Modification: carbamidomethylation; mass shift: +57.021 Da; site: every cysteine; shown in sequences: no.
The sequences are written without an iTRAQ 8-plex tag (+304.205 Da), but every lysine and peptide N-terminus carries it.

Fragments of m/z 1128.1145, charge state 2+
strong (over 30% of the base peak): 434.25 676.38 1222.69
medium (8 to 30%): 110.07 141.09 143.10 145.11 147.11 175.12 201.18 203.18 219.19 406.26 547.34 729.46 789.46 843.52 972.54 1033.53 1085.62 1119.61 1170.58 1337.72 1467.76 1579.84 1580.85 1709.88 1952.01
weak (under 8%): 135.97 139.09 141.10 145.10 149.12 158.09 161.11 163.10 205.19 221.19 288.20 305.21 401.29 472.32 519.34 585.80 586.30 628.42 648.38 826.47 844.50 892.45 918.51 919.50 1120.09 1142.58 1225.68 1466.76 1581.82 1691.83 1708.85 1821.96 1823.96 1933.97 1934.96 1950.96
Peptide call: EIELEDHIENTGVALIR - 99%
Modified residues: only the fixed ones
Elemental formula: C91[13C]7H163N26[15N]O33
Calculated monoisotopic mass: 2254.2112 Da
Error: +1.4 ppm
Share of listed intensity explained: 69%
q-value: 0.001
From protein: Chaperonin GroEL (groEL1, B0JUI2)
Protein's organism: Microcystis aeruginosa
Peak assignments: Imm-H = 110.07 | y1-NH3 = 158.09 | y1 = 175.12 | y2 = 288.20 | y3 = 401.29 | a1 = 406.26 | b1 = 434.25 | y4 = 472.32 | a2 = 519.34 | b2 = 547.34 | y6 = 628.42 | a3 = 648.38 | b3 = 676.38 | y7 = 729.46 | b4 = 789.46 | y8-NH3 = 826.47 | y8 = 843.52 | b13²⁺ = 892.45 | b5 = 918.51 | y9 = 972.54 | b6 = 1033.53 | y10 = 1085.62 | p-NH3²⁺ = 1119.61 | b7 = 1170.58 | y11 = 1222.69 | y12 = 1337.72 | y13 = 1466.76 | y13+i = 1467.76 | y14 = 1579.84 | y14+i = 1580.85 | y15-NH3 = 1691.83 | y16 = 1821.96 | b15-NH3 = 1950.96

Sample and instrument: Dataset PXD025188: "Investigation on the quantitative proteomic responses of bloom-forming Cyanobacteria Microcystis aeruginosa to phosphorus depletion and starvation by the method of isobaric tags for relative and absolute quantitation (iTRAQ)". The sample comes from Microcystis aeruginosa. Conditions of this sample: strain: FACHB-905; material: cells; medium: BG-11 with varied phosphorus; time: 7 days; mixed conditions: phosphorus 5.4 mg/L (2 replicates), 0.054 mg/L (3 replicates), 0 mg/L (3 replicates); fraction: SCX fraction 10. For digestion, trypsin was used. Note that the data were acquired on Q Exactive HF with HCD fragmentation.